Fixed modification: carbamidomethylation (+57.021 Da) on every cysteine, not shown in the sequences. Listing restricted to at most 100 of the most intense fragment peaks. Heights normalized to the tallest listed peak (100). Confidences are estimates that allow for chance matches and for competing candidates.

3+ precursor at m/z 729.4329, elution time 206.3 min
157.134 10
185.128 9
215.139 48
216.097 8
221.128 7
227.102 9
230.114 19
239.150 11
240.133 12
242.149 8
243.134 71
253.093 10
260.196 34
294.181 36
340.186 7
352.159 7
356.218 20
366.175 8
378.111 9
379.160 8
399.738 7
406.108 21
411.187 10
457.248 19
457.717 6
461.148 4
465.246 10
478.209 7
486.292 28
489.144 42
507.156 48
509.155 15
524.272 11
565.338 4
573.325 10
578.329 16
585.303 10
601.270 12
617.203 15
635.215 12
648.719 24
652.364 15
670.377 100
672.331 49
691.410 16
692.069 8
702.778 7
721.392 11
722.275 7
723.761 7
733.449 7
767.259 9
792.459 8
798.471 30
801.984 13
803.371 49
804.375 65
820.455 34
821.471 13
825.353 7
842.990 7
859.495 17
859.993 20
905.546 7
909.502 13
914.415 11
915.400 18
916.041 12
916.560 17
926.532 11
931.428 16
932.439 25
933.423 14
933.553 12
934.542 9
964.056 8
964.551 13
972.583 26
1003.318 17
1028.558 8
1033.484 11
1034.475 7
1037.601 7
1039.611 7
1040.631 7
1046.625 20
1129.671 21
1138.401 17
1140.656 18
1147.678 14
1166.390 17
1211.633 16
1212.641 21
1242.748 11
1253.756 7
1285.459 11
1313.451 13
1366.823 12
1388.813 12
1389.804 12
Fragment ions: 260.20: y(2) +LK | 486.29: y(4) +PE | 573.33: y(5) +S | 670.38: y(6) +P | 798.47: y(7) +K | 399.74: y(7)^2+ | 926.53: y(8) +Q | 1039.61: y(9) +L | 1140.66: y(10) +T | 1253.76: y(11) +L | 1366.82: y(12) +L | 733.45: y(13)^2+ +V | 801.98: y(14)^2+ +H | 859.50: y(15)^2+ +D | 916.04: y(16)^2+ +L | 972.58: y(17)^2+ +L | 648.72: y(17)^3+ | 243.13: b(2) +LE | 356.22: b(3) +L | 721.39: b(6) +LDH | 820.46: b(7) +V | 933.55: b(8) +L | 1046.63: b(9) +L | 1147.68: b(10) +T | 1388.81: b(12) +LQ | 964.06: b(17)^2+ | 652.36: y(6)-H2O | 909.50: y(8)-NH3 | 1129.67: b(10)-H2O | 565.34: b(10)-H2O^2+ | 1242.75: b(11)-H2O | 215.14: a(2) | 792.46: a(7) | 905.55: a(8) | 723.76: p-NH3^3+ | 340.19: internal PEL | 352.16: internal DHV | 366.18: internal LDH | 411.19: internal PSPE | 465.25: internal LDHV | 524.27: internal PSPEL | 859.99: y(15)^2+ 13C | 964.55: b(17)^2+ 13C
Suggested sequence: LELLDHVLLTLQKPSPELK
Estimated probability: 99%
Mods: none; Error: +2.1 ppm; Cleavages seen: 15 of 18; Protein: Talin-1 (TLN1, Q9Y490); Position in protein: 2248-2266; Measured neutral mass: 2185.277 Da; Order taken from the database: L1-E2, P16-E17, L18-K19

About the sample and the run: Material from Homo sapiens was analysed. The sample: material: peripheral blood mononuclear cell nuclear extract; treatment: none (nuclear proteome); extract: nuclear extract, FASP digest; method: label-free, SAX fractionation; fraction: SAX pH 4. Fragmentation was done with HCD.